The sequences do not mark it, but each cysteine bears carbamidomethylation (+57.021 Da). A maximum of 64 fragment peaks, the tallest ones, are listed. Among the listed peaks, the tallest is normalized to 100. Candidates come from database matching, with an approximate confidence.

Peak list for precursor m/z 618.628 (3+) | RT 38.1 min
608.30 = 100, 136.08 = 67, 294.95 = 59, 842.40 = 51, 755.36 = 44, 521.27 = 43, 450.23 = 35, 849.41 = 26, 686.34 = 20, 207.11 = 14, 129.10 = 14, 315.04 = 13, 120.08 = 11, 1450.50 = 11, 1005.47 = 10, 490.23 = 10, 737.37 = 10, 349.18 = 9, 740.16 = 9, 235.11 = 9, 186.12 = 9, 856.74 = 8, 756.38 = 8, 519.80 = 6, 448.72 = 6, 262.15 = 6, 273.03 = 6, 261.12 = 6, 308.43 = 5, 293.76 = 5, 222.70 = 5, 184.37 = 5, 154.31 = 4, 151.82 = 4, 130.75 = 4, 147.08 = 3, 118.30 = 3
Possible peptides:
1) SSGKPGTAYYSFSATSSR (99%)
Elemental formula: C80H120N22O29 | Backbone bonds with an ion: 9 of 17 | From protein: Transcription factor 12 (TCF12, Q99081) | Protein positions: 148-165 | Observed mass: 1852.862 Da | Residues the ladder does not order: S1-A8, S17-R18
Interpreted peaks: 120.08 (imm. F), 136.08 (imm. Y), 147.08 (a2), 186.12 (internal GK), 207.11 (internal AY-CO), 235.11 (internal AY), 262.15 (y2), 349.18 (y3), 450.23 (y4), 490.23 (internal PGTAY), 521.27 (y5), 608.30 (y6), 686.34 (b8), 737.37 (y7-H2O), 755.36 (y7), 842.40 (y8), 849.41 (b9), 1005.47 (y9)

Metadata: The analysed material came from Homo sapiens. Tandem mass spectra were obtained by HCD.